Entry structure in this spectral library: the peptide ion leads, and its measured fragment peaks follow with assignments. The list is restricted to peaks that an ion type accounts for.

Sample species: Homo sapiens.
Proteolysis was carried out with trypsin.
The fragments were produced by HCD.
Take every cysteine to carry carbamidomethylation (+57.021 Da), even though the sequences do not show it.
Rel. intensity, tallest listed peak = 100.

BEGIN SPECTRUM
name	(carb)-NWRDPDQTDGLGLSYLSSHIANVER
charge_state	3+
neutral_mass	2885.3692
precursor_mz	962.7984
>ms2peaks
110.071, 15 imm. H
136.076, 41 imm. Y
143.118, 7 internal GL-28
158.056, 6 b1
159.091, 7 imm. W
171.113, 5 internal GL
175.119, 29 y1
223.107, 4 internal SY-28
228.134, 5 internal GLG
240.134, 6 internal GLS-18
251.103, 4 internal SY
258.145, 8 internal GLS
274.103, 6 internal TDG
304.161, 12 y2
364.187, 4 internal LSY
403.229, 5 y3
500.236, 15 b3
517.272, 15 y4
588.309, 58 y5
615.263, 34 b4
701.394, 41 y6
827.344, 28 b6
838.454, 35 y7
925.486, 43 y8
955.400, 19 b7
1012.516, 100 y9
1056.445, 7 b8
1125.601, 44 y10
1171.473, 22 b9
1228.497, 26 b10
1288.660, 19 y11
1341.583, 9 b11
1375.696, 27 y12
1398.600, 12 b12
1545.802, 7 y14
1598.729, 4 b14
END SPECTRUM
Reliability: 0.99

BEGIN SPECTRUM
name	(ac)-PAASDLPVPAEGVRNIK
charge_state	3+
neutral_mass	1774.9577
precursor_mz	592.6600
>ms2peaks
112.076, 38 a1
129.102, 4 y1-18
141.102, 6 internal PA-28
147.113, 5 y1
169.098, 4 internal PA
169.134, 11 internal PV-28
183.113, 12 a2
193.097, 8 b2-18
197.128, 7 internal PV
211.107, 19 b2
274.104, 6 internal ASD
282.144, 15 b3
298.141, 4 internal PAE
345.142, 3 internal AASD
369.179, 5 b4
466.193, 8 b5-18
484.203, 50 b5
492.285, 69 y9(2+)
569.293, 8 a6
579.281, 3 b6-18
590.347, 13 y11(2+)
597.289, 57 b6
646.887, 8 y12(2+)
686.429, 9 y6
694.344, 4 b7
747.919, 6 y14(2+)
783.440, 9 y15(2+)
783.940, 10 y15(2+)+i
815.478, 10 y7
818.953, 7 y16(2+)
886.512, 17 y8
966.548, 3 y9-17
983.563, 100 y9
1082.635, 4 y10
1179.677, 18 y11
END SPECTRUM
Reliability: 0.99

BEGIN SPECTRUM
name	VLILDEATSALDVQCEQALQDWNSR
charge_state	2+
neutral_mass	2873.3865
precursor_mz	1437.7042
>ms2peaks
175.119, 11 y1
213.160, 78 b2
262.152, 34 y2
326.244, 65 b3
342.202, 21 internal ILD
376.194, 56 y3
439.328, 20 b4
554.354, 20 b5
562.274, 94 y4
677.301, 96 y5
683.397, 25 b6
754.435, 44 b7
805.359, 100 y6
837.472, 19 b8-18
855.480, 25 b8
918.443, 85 y7
924.500, 19 b9-18
989.478, 89 y8
995.539, 54 b10-18
1013.550, 29 b10
1117.537, 36 y9
1126.629, 11 b11
1246.582, 36 y10
1406.616, 70 y11
1517.641, 20 y12-17
1534.669, 75 y12
1633.742, 63 y13
1748.766, 65 y14
1861.850, 62 y15
1932.884, 40 y16
2120.972, 11 y18
END SPECTRUM
Reliability: 0.99